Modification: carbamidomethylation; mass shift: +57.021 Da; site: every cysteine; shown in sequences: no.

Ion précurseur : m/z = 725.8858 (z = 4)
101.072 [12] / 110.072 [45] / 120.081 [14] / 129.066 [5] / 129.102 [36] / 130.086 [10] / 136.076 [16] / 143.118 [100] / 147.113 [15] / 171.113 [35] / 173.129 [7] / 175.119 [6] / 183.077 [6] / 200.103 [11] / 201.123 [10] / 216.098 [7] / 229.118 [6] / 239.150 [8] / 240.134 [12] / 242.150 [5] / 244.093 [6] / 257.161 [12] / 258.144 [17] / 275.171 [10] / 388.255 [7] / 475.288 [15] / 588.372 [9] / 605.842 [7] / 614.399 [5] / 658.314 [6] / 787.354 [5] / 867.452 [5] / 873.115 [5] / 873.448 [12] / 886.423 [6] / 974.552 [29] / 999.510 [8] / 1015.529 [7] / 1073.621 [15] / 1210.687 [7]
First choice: GLLN(deam)GASQKAEVIMNYHVGETVLSLQK (70%) or GLLNGASQKAEVIMN(deam)YHVGETVLSLQK (10%) or GLLNGASQ(deam)KAEVIMNYHVGETVLSLQK (10%)
From protein: Splicing factor 3B subunit 3 (SF3B3, Q15393)
Residues: 1080-1106
Species: Homo sapiens
Peaks accounted for under the best match: 147.11 is y1+ +K, 275.17 is y2+ +Q, 388.26 is y3+ +L, 475.29 is y4+ +S, 588.37 is y5+ +L, 974.55 is y9+, 1073.62 is y10+ +V, 1210.69 is y11+ +H, 605.84 is y11++, 873.12 is y24+++, 171.11 is b2+ +GL, 129.10 is y1-H2O+, 130.09 is y1-NH3+, 257.16 is y2-H2O+, 258.14 is y2-NH3+, 143.12 is a2+, 129.07 is internal GA, 173.13 is internal TV-CO, 201.12 is internal TV, 216.10 is internal SQ, 229.12 is internal LN(deam), 242.15 is internal LQ, 244.09 is internal N(deam)GA, 101.07 is imm Q, 110.07 is imm H, 136.08 is imm Y, 873.45 is y24+++ isotope

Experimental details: Species: Homo sapiens. The sample: material: peripheral blood mononuclear cells; treatment: inflammatory stimulation plus dexamethasone; extract: nuclear proteins; method: Q Exactive LC-MS/MS. Proteolytic enzyme: trypsin. Which fragmentation method? HCD.